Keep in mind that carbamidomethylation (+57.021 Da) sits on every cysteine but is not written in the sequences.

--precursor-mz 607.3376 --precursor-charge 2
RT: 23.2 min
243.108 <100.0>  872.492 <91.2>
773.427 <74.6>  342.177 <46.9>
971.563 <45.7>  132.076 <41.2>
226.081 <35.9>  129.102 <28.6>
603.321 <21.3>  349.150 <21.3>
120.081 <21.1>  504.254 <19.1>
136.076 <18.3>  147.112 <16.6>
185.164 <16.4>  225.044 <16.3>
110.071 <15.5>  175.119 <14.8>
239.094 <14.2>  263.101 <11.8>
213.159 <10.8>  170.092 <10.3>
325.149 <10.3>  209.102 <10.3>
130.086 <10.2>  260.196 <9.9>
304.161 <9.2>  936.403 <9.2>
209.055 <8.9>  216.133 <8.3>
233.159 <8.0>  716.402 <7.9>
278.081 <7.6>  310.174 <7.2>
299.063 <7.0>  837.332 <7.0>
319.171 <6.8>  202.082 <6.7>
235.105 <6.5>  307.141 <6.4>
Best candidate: NQVVGIVGQGSR, probability 0.99
Mods: none
Chemical formula: C50H88N18O17
Theoretical neutral mass: 1212.6575 Da
Error: +2.6 ppm
Intensity explained: 60%
Neutral mass: 1212.661 Da
Order not fixed by the main ion series: N1-Q2, G8-Q9, G10-S11
Annotation:
243.108 <100.0>[b2]  872.492 <91.2>[y9]
773.427 <74.6>[y8]  342.177 <46.9>[b3]
971.563 <45.7>[y10]  132.076 <41.2>[?]
226.081 <35.9>[b2-NH3]  129.102 <28.6>[?]
603.321 <21.3>[y6]  349.150 <21.3>[?]
120.081 <21.1>[?]  504.254 <19.1>[y5]
136.076 <18.3>[?]  147.112 <16.6>[?]
185.164 <16.4>[int. IV-CO]  225.044 <16.3>[?]
110.071 <15.5>[?]  175.119 <14.8>[y1]
239.094 <14.2>[?]  263.101 <11.8>[?]
213.159 <10.8>[int. IV]  170.092 <10.3>[?]
325.149 <10.3>[b3-NH3]  209.102 <10.3>[?]
130.086 <10.2>[?]  260.196 <9.9>[?]
304.161 <9.2>[?]  936.403 <9.2>[?]
209.055 <8.9>[?]  216.133 <8.3>[?]
233.159 <8.0>[?]  716.402 <7.9>[y7]
278.081 <7.6>[?]  310.174 <7.2>[?]
299.063 <7.0>[?]  837.332 <7.0>[?]
319.171 <6.8>[y3]  202.082 <6.7>[?]
235.105 <6.5>[?]  307.141 <6.4>[?]

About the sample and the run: Enzyme used for proteolysis: trypsin. Precursors were fragmented using HCD; instrument: Q Exactive.